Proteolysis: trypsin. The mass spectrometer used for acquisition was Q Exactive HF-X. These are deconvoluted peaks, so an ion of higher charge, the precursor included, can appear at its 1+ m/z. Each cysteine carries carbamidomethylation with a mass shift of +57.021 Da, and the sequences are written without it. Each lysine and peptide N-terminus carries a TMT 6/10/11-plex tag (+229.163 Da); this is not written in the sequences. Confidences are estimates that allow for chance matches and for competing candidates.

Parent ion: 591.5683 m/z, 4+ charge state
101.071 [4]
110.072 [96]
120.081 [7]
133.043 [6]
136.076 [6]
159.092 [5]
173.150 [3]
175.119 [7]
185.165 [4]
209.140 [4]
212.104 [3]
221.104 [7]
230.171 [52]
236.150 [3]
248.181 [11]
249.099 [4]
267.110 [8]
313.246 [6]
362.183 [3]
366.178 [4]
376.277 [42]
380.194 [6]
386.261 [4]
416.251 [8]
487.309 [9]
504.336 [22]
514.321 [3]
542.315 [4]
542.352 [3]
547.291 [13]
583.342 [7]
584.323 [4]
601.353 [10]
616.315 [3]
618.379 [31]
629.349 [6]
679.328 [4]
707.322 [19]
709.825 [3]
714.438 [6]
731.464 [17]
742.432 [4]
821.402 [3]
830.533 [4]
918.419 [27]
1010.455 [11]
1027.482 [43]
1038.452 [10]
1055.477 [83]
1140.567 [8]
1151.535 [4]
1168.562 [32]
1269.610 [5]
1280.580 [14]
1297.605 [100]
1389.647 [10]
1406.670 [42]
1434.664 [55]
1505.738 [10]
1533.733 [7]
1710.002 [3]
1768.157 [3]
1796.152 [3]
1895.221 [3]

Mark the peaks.
y1 +K at 376.28, y2 +Q at 504.34, y3 +N at 618.38, y4 +L at 731.46, y5 +V at 830.53, b1 +W at 416.25, b2 +M at 547.29, b3 +C at 707.32, b5 +PN at 918.42, b6 +H at 1055.48, b7 +I at 1168.56, b8 +E at 1297.61, b9 +H at 1434.66, b10 +V at 1533.73, y2-NH3 at 487.31, y3-NH3 at 601.35, y4-NH3 at 714.44, b6-NH3 at 1038.45, b7-NH3 at 1151.54, b8-NH3 at 1280.58, a3 at 679.33, a6 at 1027.48, a7 at 1140.57, a8 at 1269.61, a9 at 1406.67, a10 at 1505.74, internal PN at 212.10, internal EH-H2O at 249.10, internal EH at 267.11, internal HIE-H2O at 362.18, internal EHV at 366.18, internal HIE at 380.19, imm(Q) at 101.07, imm(H) at 110.07, imm(C(cam)) at 133.04, imm(W) at 159.09, tag ion at 230.17

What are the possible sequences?
WMCPNHIEHVVLNQK
Match confidence: 0.99

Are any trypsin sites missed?
No.

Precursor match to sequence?
Calc. m/z 591.5684, error -0.1 ppm.